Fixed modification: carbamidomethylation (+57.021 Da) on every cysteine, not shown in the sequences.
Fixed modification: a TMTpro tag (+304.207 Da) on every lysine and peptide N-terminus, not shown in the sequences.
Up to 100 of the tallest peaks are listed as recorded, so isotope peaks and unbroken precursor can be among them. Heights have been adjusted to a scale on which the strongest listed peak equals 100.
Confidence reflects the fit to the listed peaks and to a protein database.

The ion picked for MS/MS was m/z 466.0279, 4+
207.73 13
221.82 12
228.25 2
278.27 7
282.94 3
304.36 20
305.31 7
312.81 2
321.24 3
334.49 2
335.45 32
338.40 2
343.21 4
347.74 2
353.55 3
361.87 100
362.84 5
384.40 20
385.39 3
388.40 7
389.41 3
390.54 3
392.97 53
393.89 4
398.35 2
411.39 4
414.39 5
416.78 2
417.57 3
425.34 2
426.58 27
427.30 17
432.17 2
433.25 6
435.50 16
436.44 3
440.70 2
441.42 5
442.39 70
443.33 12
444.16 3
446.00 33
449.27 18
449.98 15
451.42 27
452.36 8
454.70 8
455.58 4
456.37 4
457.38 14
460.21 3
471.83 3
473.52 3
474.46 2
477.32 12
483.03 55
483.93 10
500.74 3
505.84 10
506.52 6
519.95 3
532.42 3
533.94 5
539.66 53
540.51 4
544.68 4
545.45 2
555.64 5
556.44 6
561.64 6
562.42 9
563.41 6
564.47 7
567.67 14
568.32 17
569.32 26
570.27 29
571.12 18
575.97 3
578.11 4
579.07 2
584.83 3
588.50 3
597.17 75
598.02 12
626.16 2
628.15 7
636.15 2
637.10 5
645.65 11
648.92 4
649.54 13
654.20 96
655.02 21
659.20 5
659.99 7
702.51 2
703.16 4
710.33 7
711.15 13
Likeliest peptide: HLNDLLEDRK
Confidence: very strong, 99%
Modified residues: only the fixed ones
Error: +5.9 ppm
Matched intensity: 54%
Bond coverage: 9 of 9
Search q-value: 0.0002
Stretches of unproven order: none
Fragment ions:
221.82: b1(2+)
304.36: y2(2+)
335.45: b3(2+)
361.87: y3(2+)
392.97: b4(2+)
442.39: b1
443.33: b1+i
449.27: b5(2+)
451.42: y1
452.36: y1+i
483.03: y5(2+)
505.84: b6(2+)
539.66: y6(2+)
570.27: b7(2+)
597.17: y7(2+)
654.20: y8(2+)

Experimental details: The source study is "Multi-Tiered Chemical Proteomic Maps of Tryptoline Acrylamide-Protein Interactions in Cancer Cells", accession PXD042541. The sample was sourced from Homo sapiens. Sample conditions: strain: Ramos; material: cells. Digestion of the proteins employed trypsin. Ions fragmented via CID. Low-resolution MS/MS; allow 0.5 m/z on fragment masses.